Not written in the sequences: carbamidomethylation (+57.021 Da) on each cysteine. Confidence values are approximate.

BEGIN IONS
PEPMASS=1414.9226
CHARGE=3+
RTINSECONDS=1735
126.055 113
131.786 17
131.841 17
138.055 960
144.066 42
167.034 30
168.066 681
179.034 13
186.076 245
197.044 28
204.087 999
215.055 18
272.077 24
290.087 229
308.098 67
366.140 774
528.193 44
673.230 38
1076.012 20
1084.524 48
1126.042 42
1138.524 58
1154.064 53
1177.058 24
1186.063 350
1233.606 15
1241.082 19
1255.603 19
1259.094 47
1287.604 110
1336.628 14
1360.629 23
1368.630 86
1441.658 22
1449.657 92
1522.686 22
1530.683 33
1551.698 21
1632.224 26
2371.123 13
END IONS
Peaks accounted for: -
Leading candidate: none found
Observed mass: 4241.746 Da

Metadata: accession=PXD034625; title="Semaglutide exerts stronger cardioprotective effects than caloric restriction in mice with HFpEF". The sample was prepared from Mus musculus. The sample: material: blood plasma. The protease here was trypsin. Note that fragmentation was by HCD.